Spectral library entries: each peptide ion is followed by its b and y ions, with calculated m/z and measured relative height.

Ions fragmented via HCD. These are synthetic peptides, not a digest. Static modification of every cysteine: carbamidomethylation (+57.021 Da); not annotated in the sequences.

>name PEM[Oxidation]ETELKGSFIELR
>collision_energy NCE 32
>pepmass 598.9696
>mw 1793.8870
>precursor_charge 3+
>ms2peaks
175.119 | 15 (y1)
227.103 | 23 (b2)
265.668 | 1 (y4^2+)
288.203 | 16 (y2)
339.203 | 1 (y5^2+)
374.138 | 12 (b3)
417.246 | 12 (y3)
475.277 | 16 (y8^2+)
503.181 | 10 (b4)
516.239 | 3 (b9^2+)
530.330 | 16 (y4)
531.819 | 8 (y9^2+)
559.755 | 1 (b10^2+)
596.340 | 1 (y10^2+)
604.228 | 6 (b5)
646.864 | 9 (y11^2+)
677.398 | 13 (y5)
711.385 | 7 (y12^2+)
733.271 | 16 (b6)
754.353 | 3 (b13^2+)
764.430 | 17 (y6)
784.903 | 17 (y13^2+)
821.452 | 100 (y7)
846.355 | 7 (b7)
849.424 | 16 (y14^2+)
949.547 | 20 (y8)
1062.631 | 6 (y9)
1191.673 | 2 (y10)
1292.721 | 2 (y11)
$$$$

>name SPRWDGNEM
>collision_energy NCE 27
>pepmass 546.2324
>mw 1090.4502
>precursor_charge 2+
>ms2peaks
150.058 | 64 (y1)
185.092 | 8 (b2)
279.101 | 11 (y2)
341.193 | 10 (b3)
407.186 | 16 (b7^2+)
454.190 | 9 (y7^2+)
471.707 | 40 (b8^2+)
502.716 | 3 (y8^2+)
527.273 | 8 (b4)
642.299 | 26 (b5)
699.321 | 25 (b6)
813.364 | 100 (b7)
942.406 | 89 (b8)
$$$$

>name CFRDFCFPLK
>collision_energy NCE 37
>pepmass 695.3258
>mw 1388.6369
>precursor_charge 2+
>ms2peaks
147.113 | 100 (y1)
260.197 | 31 (y2)
308.106 | 13 (b2)
357.250 | 77 (y3)
443.670 | 34 (b6^2+)
464.207 | 10 (b3)
504.318 | 10 (y4)
579.234 | 30 (b4)
726.303 | 52 (b5)
886.333 | 99 (b6)
1033.402 | 100 (b7)
1243.539 | 11 (b9)
$$$$

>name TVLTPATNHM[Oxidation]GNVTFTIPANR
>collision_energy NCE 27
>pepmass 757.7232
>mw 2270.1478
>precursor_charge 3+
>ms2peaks
201.123 | 39 (b2)
314.207 | 16 (b3)
415.255 | 13 (b4)
457.252 | 31 (y4)
570.336 | 5 (y5)
671.383 | 10 (y6)
737.367 | 3 (y13^2+)
818.452 | 9 (y7)
844.912 | 7 (y15^2+)
880.431 | 4 (y16^2+)
919.500 | 10 (y8)
928.957 | 100 (y17^2+)
979.481 | 41 (y18^2+)
1036.023 | 39 (y19^2+)
1189.632 | 4 (y11)
$$$$